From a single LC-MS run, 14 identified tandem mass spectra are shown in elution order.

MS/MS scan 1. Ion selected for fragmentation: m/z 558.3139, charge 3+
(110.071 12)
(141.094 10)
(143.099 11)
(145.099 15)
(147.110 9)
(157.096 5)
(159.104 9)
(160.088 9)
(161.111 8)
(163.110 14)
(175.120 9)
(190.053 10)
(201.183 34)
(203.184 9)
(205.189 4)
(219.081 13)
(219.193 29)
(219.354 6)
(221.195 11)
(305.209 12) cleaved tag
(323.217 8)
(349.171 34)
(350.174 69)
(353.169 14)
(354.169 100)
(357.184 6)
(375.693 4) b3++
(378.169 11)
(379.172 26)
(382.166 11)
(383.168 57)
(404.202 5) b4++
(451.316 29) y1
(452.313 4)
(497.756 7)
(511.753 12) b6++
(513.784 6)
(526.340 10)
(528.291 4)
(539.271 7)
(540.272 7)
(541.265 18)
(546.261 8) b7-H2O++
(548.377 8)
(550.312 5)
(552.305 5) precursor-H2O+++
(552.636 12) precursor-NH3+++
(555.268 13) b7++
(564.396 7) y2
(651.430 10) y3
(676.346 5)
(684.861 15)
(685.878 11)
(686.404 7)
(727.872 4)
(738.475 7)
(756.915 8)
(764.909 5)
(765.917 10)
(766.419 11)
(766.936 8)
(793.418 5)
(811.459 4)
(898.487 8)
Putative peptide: [iTRAQ8plex]-RC[Carbamidomethyl]EGSQSLK[iTRAQ8plex] (0.90)
Formula: C55[13C]14H121N21[15N]2O22S | Precursor error: +0.7 ppm | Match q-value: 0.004 | Protein's organism: Penaeus vannamei

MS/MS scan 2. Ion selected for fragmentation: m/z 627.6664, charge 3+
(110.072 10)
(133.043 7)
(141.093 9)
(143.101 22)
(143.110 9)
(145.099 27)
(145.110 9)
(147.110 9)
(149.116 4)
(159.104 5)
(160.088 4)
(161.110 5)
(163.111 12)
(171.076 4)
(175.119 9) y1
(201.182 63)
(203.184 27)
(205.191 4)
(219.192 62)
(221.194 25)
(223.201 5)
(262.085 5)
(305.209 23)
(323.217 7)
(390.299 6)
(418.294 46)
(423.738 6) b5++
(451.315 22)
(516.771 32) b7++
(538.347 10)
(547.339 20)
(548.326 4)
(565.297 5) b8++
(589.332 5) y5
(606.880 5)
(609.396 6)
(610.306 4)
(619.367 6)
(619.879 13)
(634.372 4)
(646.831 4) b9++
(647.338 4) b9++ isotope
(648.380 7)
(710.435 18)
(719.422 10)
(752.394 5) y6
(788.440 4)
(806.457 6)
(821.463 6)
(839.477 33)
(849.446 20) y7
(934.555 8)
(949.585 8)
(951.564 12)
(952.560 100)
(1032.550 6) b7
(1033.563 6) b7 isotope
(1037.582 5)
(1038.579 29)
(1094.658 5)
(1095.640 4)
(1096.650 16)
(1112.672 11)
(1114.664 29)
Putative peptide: [iTRAQ8plex]-RPSSNADPYVVSER (0.90)
Formula: C73[13C]7H129N24[15N]O27 | Precursor error: +4.2 ppm | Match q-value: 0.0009

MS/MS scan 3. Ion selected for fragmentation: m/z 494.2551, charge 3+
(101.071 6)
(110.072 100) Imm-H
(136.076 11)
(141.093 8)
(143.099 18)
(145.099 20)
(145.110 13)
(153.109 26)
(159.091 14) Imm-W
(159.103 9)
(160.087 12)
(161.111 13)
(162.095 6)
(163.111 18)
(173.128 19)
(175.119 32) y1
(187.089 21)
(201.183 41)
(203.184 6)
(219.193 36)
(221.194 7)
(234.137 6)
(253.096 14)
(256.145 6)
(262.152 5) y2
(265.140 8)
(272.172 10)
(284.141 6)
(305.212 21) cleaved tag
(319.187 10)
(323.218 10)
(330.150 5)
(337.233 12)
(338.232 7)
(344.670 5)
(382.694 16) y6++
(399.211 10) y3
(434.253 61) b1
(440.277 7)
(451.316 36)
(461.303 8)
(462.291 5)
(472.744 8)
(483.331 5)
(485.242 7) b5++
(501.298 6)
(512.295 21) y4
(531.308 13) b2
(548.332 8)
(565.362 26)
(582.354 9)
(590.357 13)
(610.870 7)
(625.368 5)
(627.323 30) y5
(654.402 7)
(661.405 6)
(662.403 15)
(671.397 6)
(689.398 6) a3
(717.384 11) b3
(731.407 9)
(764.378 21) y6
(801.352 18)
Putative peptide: [iTRAQ8plex]-EPWHDIHSR (0.99)
Formula: C59[13C]7H97N20[15N]O18 | Precursor error: -6.1 ppm | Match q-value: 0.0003 | Protein's organism: Penaeus vannamei

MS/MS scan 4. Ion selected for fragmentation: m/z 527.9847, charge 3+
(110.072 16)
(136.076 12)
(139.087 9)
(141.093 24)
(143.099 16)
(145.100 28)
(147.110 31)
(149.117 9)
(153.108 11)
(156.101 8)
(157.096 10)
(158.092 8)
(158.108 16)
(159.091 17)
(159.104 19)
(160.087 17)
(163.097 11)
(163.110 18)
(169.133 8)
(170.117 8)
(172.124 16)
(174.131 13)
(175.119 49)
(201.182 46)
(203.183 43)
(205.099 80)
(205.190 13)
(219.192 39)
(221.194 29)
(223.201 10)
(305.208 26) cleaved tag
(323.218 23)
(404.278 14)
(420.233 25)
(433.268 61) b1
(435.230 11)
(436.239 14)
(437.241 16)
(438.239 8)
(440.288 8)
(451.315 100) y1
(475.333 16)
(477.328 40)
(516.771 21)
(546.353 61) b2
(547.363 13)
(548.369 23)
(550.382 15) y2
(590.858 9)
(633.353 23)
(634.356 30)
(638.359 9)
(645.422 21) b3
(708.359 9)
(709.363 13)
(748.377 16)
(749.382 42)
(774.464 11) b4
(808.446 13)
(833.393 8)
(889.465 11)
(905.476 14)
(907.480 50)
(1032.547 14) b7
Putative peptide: [iTRAQ8plex]-QLVESGNVK[iTRAQ8plex] (0.99)
Formula: C55[13C]14H120N18[15N]2O21 | Precursor error: -1.6 ppm | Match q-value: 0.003

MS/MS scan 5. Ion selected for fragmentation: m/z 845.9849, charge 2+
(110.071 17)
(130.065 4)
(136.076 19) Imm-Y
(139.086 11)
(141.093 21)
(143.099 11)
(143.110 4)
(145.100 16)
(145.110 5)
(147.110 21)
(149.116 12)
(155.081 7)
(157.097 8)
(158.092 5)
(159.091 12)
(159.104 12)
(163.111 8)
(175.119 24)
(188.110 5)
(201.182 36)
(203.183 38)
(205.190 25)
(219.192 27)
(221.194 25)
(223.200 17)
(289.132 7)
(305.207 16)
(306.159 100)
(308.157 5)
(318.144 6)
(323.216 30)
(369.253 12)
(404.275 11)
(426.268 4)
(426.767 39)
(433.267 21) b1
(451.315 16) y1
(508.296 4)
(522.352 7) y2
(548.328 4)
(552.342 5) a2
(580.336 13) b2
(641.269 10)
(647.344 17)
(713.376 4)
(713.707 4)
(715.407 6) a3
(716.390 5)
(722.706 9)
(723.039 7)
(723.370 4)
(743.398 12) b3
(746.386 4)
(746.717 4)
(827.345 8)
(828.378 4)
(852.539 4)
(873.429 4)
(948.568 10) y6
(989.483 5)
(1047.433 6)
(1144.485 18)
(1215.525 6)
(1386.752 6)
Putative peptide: [iTRAQ8plex]-QFYPETVAK[iTRAQ8plex] (0.90)
Formula: C65[13C]14H123N17[15N]2O21 | Precursor error: +0.1 ppm | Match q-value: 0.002 | Protein's organism: Penaeus vannamei

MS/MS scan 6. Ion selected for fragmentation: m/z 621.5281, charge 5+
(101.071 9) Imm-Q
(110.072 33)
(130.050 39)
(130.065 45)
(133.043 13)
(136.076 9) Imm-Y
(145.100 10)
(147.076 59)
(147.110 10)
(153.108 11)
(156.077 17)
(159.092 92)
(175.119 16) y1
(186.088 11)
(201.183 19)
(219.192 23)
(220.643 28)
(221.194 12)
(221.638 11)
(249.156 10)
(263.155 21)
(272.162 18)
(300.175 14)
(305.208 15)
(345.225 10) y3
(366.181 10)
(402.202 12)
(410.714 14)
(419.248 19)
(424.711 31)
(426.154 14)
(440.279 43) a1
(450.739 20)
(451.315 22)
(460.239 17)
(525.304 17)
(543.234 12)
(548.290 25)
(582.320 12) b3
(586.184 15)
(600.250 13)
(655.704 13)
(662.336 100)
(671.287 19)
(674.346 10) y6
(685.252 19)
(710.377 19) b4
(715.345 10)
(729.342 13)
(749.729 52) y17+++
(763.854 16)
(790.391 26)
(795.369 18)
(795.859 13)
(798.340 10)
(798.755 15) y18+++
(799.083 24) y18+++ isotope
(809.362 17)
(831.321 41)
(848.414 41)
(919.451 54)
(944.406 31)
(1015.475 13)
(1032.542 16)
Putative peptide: [iTRAQ8plex]-YGGQFPARPDNVK[iTRAQ8plex]FEDVDDVAR (0.90)
Formula: C124[13C]14H211N37[15N]2O42 | Precursor error: +1.8 ppm | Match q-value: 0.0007

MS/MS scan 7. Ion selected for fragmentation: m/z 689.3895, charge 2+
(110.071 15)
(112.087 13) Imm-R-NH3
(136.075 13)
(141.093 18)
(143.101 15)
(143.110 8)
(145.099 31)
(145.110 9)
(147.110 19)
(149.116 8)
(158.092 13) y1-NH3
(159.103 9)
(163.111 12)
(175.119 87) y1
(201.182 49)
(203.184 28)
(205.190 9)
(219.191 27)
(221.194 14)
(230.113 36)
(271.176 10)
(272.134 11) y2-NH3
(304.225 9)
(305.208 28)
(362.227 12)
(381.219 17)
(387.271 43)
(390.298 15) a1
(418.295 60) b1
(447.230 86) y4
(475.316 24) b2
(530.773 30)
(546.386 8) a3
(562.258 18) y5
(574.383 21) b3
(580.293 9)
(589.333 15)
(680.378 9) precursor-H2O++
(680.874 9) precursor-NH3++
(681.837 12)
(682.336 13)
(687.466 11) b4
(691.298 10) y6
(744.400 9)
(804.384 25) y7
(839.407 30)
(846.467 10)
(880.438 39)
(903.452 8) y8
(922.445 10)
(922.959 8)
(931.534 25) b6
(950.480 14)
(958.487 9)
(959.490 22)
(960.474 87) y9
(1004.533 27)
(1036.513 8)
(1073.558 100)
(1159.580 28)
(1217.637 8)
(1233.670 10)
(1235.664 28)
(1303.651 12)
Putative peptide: [iTRAQ8plex]-LGVIEDSANR (0.99)
Formula: C51[13C]7H100N17[15N]O20 | Precursor error: +5.7 ppm | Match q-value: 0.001

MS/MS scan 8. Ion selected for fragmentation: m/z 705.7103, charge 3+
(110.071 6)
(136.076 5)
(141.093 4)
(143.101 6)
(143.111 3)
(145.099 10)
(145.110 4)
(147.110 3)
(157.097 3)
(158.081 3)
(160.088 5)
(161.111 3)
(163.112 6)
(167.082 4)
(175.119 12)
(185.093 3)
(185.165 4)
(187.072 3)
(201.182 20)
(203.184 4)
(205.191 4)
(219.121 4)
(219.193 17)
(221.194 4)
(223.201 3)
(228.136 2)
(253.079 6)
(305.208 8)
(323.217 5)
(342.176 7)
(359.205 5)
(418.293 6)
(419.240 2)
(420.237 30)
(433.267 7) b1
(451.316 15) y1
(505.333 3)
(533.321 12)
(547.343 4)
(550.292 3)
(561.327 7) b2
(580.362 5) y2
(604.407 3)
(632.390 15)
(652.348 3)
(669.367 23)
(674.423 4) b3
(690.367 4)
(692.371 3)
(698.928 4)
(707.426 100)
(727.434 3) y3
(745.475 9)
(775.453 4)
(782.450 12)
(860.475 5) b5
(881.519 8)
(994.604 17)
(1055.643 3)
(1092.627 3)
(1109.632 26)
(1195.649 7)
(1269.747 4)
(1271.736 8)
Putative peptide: [iTRAQ8plex]-QQIGELNADDFEK[iTRAQ8plex] (0.90)
Formula: C78[13C]14H147N23[15N]2O31 | Precursor error: -0.7 ppm | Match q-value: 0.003

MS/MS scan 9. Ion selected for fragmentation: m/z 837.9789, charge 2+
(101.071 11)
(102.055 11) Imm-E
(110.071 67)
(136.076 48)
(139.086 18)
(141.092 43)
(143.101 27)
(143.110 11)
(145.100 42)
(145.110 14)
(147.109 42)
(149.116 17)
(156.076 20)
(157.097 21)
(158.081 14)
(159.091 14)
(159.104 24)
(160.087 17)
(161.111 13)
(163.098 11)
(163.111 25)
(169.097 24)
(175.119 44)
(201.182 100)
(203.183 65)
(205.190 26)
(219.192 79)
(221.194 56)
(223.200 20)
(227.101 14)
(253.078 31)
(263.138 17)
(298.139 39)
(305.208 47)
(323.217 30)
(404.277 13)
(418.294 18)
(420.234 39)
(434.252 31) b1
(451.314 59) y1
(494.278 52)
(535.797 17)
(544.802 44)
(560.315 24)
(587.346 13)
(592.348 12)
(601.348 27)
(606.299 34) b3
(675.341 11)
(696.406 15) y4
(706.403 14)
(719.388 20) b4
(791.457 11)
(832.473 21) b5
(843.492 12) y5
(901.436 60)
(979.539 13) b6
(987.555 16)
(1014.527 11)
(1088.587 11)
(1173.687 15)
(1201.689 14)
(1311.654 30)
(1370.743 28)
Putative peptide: [iTRAQ8plex]-EGDLLFSASK[iTRAQ8plex] (0.90)
Formula: C61[13C]14H123N17[15N]2O23 | Precursor error: -1.0 ppm | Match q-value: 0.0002

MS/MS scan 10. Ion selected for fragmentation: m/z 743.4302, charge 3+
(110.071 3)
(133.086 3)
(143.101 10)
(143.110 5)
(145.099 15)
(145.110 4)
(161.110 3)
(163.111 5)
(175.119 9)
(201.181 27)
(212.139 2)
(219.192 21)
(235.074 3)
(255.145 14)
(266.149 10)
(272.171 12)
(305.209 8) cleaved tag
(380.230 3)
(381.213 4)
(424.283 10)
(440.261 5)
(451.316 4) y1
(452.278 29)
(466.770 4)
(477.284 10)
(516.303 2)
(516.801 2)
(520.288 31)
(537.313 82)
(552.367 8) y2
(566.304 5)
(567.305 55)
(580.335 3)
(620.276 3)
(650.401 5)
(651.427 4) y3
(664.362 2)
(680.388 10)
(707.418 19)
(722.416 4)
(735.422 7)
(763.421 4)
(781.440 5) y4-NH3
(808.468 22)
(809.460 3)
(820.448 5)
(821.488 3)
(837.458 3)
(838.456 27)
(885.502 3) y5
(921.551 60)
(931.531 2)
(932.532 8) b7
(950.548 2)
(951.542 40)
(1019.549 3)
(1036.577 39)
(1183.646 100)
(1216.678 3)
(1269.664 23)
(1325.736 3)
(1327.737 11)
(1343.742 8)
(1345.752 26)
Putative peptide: [iTRAQ8plex]-EALGTVGVAGAISM[Oxidation]VTK[iTRAQ8plex] (0.90)
Formula: C83[13C]14H170N24[15N]2O30S | Precursor error: -0.9 ppm | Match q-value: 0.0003 | Protein's organism: Penaeus vannamei

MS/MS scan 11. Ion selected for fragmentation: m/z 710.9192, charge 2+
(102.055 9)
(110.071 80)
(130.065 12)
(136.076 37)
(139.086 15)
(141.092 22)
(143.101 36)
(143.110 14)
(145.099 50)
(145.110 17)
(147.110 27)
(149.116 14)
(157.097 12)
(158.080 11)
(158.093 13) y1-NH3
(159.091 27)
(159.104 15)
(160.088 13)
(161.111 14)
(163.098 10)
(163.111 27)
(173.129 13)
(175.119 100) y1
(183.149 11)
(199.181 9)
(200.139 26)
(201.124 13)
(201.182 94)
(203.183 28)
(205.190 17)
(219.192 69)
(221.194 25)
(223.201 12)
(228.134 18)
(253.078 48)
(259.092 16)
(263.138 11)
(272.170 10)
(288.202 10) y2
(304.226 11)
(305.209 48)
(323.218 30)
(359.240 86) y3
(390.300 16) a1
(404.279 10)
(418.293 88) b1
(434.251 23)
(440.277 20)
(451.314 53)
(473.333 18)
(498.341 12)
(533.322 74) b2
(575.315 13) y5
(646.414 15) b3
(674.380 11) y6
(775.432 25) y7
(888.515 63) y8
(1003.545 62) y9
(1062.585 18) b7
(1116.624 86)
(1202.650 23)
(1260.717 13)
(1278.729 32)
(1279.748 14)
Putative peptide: [iTRAQ8plex]-IDITVTDALR (0.99)
Formula: C55[13C]7H109N16[15N]O20 | Precursor error: -0.1 ppm | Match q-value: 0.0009 | Protein's organism: Penaeus vannamei

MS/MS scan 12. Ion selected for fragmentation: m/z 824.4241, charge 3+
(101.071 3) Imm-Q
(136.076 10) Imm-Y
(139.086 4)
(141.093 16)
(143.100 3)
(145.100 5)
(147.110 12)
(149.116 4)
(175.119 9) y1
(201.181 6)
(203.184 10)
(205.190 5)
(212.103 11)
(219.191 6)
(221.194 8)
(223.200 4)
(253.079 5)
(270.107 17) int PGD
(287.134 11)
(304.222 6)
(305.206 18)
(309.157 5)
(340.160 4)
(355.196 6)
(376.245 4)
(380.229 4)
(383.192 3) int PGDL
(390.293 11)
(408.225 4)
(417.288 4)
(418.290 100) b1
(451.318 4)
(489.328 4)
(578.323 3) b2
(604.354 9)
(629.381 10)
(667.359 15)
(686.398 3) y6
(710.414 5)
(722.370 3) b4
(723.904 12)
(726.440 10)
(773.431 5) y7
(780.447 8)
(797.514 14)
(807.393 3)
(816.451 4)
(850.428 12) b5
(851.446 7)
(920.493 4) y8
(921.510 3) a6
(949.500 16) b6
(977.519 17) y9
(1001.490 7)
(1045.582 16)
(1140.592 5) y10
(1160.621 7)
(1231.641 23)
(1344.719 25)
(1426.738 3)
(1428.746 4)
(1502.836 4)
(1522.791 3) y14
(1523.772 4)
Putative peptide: [iTRAQ8plex]-LC[Carbamidomethyl]GSQVPGDLYGFSNQAVVR (0.99)
Formula: C101[13C]7H171N30[15N]O33S | Precursor error: -3.1 ppm | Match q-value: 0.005 | Protein's organism: Penaeus vannamei

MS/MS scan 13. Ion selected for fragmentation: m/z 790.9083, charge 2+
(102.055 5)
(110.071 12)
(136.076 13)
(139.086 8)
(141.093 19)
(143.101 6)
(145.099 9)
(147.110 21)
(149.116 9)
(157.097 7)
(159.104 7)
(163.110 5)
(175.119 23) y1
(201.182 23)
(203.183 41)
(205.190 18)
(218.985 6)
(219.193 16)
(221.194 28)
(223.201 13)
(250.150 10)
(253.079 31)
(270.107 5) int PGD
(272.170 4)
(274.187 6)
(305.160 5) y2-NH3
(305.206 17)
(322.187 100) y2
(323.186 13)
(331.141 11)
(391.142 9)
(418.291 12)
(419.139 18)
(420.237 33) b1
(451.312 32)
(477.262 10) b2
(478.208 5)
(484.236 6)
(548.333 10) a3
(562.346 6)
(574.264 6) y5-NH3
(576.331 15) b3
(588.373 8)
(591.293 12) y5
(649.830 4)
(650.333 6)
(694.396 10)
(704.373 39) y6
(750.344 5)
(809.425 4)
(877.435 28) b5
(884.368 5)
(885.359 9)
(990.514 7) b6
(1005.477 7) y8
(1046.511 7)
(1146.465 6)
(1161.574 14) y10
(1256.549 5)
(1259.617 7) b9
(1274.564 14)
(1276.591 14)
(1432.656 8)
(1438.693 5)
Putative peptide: [iTRAQ8plex]-DGVWDLPGDFR (0.99)
Formula: C65[13C]7H105N18[15N]O21 | Precursor error: +5.2 ppm | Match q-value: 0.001 | Protein's organism: Penaeus vannamei

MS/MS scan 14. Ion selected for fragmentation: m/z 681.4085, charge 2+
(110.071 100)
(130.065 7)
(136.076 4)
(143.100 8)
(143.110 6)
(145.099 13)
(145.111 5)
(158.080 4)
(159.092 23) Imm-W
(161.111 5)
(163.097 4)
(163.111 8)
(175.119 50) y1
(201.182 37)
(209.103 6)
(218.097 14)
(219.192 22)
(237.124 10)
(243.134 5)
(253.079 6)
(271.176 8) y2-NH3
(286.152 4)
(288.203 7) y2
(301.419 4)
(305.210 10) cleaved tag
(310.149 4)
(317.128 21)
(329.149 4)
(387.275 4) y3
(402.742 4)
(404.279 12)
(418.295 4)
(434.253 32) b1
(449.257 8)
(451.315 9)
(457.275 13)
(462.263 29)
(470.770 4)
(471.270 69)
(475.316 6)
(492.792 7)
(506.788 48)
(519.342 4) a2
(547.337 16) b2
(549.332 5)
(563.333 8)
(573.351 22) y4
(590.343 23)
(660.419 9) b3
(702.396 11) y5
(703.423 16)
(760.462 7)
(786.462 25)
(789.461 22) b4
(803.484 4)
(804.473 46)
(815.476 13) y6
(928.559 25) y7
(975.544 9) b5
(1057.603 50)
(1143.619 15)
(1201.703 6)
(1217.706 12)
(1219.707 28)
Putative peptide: [iTRAQ8plex]-ELIEWVIR (0.99)
Formula: C57[13C]7H104N15[15N]O16 | Precursor error: +0.2 ppm | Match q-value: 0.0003 | Protein's organism: Penaeus vannamei

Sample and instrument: The sample was sourced from Penaeus vannamei. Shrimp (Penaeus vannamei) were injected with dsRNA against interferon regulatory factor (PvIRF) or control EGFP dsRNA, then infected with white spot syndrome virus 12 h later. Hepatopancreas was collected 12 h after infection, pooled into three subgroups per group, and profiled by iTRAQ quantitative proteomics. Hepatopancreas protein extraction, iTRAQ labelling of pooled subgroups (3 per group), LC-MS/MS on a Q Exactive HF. The sample: material: hepatopancreas; treatment: white spot syndrome virus infection; time: 12 h post infection. Proteolysis: trypsin. Mass spectrometer: Q Exactive HF.